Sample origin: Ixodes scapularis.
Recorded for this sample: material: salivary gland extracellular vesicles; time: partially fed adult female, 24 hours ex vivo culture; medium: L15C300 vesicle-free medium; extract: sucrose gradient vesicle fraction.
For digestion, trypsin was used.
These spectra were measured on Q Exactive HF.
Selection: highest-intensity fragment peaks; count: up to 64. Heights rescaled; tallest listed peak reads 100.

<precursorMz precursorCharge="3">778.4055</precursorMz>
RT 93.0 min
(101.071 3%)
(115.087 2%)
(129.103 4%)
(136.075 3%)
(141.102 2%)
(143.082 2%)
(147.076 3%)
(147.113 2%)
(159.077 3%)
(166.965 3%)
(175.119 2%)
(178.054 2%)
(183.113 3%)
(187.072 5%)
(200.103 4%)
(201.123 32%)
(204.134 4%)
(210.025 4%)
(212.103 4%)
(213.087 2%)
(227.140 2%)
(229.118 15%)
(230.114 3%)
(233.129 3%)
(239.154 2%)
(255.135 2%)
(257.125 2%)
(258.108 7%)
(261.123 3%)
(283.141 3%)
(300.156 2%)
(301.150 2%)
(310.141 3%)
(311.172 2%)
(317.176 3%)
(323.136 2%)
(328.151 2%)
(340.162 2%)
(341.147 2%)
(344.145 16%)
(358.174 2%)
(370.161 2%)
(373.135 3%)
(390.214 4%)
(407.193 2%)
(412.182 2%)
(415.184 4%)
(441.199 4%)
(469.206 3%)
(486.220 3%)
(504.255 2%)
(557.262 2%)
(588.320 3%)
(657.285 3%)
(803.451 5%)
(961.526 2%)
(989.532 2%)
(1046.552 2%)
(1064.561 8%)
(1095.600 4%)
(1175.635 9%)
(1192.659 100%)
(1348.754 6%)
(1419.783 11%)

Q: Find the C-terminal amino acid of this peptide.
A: It is lysine (K).

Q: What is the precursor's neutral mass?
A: 2332.195 Da, the result of (m/z minus 1.00728) times 3.

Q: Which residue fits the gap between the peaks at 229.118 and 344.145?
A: Observed 115.027, residue mass 115.027, matched to aspartate (D).

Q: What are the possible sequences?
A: DLDAAAQTQAGVPPRPQINWGK
Est. probability: 99%

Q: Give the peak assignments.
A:
101.071	Imm-Q
115.087	int AA-CO
129.103	y1-H2O
143.082	int AA
147.113	y1
159.077	int DA-CO
187.072	int DA
200.103	int AQ
201.123	a2
204.134	y2
212.103	int QT-H2O
229.118	b2
230.114	int QT
257.125	int QAG
258.108	int DAA
283.141	int AQT-H2O
300.156	int LDA
301.150	int AQT
340.162	int QTQ-H2O
344.145	b3
358.174	int QTQ
390.214	y3
415.184	b4
486.220	b5
504.255	y4
557.262	b6
588.320	y10-NH3²⁺
1095.600	y9
1175.635	y10-NH3
1192.659	y10
1348.754	y12
1419.783	y13

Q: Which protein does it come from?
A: Secreted protein, putative (8038114, B7Q9Z8), residues 26 to 47.